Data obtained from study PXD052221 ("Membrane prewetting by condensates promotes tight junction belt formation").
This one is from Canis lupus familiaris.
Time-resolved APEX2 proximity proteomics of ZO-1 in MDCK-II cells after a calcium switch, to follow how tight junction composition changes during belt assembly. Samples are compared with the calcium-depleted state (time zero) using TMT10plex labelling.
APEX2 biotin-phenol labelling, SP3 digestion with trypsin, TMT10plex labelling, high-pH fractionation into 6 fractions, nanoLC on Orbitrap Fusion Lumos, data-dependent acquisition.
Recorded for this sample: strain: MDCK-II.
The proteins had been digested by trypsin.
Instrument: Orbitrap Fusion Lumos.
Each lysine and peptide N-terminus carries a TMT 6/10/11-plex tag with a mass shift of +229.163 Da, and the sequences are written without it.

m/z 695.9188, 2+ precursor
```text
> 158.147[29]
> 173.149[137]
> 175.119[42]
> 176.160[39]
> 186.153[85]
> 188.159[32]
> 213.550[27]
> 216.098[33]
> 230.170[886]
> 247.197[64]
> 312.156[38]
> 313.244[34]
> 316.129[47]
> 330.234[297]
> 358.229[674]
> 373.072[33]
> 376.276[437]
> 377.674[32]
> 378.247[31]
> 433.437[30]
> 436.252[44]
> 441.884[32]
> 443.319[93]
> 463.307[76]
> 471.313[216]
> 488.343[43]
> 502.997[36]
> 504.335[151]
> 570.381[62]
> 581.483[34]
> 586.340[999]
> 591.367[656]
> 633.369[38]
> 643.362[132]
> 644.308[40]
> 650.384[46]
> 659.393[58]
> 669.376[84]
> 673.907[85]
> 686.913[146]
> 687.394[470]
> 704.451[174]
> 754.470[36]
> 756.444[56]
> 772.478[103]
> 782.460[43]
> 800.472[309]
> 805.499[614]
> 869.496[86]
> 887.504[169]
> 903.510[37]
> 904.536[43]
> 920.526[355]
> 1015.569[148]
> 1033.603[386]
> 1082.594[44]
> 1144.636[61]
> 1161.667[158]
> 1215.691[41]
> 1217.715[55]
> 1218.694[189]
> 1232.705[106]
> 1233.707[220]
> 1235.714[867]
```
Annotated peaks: 376.28 y1 +K; 504.34 y2 +Q; 591.37 y3 +S; 704.45 y4 +I; 805.50 y5 +T; 920.53 y6 +D; 1033.60 y7 +L; 358.23 b1 +Q; 471.31 b2 +L; 586.34 b3 +D; 687.39 b4 +T; 800.47 b5 +I; 887.50 b6 +S; 1015.57 b7 +Q; 669.38 b4-H2O; 782.46 b5-H2O; 869.50 b6-H2O; 330.23 a1; 443.32 a2; 659.39 a4; 772.48 a5; 686.91 parent-H2O++; 216.10 internal SQ; 230.17 tag ion
Peptide: QLDTISQK, 0.99
Modifications: only the fixed ones | Molecular formula: C55[13C]8H109N13[15N]2O19 | Calculated mass: 1389.8233 Da | Error: -0.2 ppm | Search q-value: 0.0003 | Source protein: ADP ribosylation factor guanine nucleotide exchange factor 1 (ARFGEF1, A0A8C0N3I1) | Position in protein: 1561-1568 | Species: Canis lupus